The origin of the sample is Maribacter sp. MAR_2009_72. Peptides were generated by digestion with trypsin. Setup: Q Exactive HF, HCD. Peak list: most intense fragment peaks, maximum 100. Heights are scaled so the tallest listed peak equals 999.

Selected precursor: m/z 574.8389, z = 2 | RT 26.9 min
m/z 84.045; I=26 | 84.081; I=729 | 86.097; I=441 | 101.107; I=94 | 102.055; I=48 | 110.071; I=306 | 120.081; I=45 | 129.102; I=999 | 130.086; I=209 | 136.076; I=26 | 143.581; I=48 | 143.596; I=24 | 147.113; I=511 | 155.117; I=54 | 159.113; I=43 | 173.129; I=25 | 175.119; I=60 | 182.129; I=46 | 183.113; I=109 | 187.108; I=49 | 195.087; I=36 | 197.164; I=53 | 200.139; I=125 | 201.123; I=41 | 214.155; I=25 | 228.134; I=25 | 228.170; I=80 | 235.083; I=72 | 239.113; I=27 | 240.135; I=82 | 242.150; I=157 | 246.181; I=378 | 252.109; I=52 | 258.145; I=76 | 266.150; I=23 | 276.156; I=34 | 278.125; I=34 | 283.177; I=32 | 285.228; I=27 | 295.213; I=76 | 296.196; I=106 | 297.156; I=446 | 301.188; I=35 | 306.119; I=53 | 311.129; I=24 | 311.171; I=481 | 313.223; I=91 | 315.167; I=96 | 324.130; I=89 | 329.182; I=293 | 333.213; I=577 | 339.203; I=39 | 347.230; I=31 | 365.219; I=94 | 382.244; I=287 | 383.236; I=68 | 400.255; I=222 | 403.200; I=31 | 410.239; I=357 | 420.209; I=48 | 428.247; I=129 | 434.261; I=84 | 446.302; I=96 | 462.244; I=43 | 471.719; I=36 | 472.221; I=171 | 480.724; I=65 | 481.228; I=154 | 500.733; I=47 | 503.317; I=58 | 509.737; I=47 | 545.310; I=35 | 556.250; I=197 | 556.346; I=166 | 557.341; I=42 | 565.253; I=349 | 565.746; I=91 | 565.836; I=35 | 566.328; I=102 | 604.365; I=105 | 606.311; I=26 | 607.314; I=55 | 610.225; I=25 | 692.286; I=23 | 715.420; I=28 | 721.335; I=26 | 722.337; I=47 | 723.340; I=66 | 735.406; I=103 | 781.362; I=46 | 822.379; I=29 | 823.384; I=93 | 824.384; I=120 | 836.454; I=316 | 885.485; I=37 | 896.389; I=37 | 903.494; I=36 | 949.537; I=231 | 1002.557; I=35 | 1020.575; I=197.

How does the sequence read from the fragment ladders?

The uncharged mass of the precursor at m/z 574.8389 (2+) is 1147.663 Da.

y ions read from the C-terminal end; the starting point is water plus a proton (19.018):
y1 147.113: +128.095 = K
y2 246.181: +99.068 = V
y3 347.230: +101.049 = T
y4 434.261: +87.031 = S
y6 604.365: +170.104 = a gap (could be A + V, or G + L/I, in either order)
y7 735.406: +131.041 = M
y8 836.454: +101.048 = T
y9 949.537: +113.083 = L/I
y10 1020.575: +71.038 = A
Gap between the last y ion and the whole peptide (MH+): 128.10 = K

b ions, from the N-terminus, starting at a proton (1.007):
b2 200.139: +199.132 = a gap (could be A + K, in either order)
b3 313.223: +113.084 = L/I
b5 545.310: +232.087 = a gap (could be M + T, in either order)
b7 715.420: +170.110 = a gap (could be A + V, or G + L/I, in either order)
b9 903.494: +188.074 = a gap (could be G + M, or S + T, in either order)
b10 1002.557: +99.063 = V
Delta (MH+ - H2O - last b): 128.10 = K

Reading, N- to C-terminus: KALTM[170.110 Da]STVK (unresolved stretches are given as masses). Leu and Ile weigh the same, so both are written L.

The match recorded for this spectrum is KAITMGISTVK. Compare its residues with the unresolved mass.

The gap of 170.110 is GI, calculated 170.106.
The whole peptide comes to 1147.663 Da, against 1147.663 measured.

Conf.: 0.99
Annotation:
ion	m/z
y1 +K	147.113
y2 +V	246.181
y3 +T	347.230
y4 +S	434.261
y6 +GI	604.365
y7 +M	735.406
y8 +T	836.454
y9 +I	949.537
y10 +A	1020.575
b2 +KA	200.139
b3 +I	313.223
b5 +TM	545.310
b7 +GI	715.420
b9 +ST	903.494
b10 +V	1002.557
y1-H2O	129.102
y1-NH3	130.086
y2-H2O	228.170
b2-H2O	182.129
b2-NH3	183.113
b3-H2O	295.213
b3-NH3	296.196
b9-H2O	885.485
a1	101.107
a3	285.228
precursor-H2O²⁺	565.836
precursor-NH3²⁺	566.328
int. GIS-H2O	240.135
int. GIS	258.145
int. ITMG	403.200
K-NH3 immonium	84.081
L/I immonium	86.097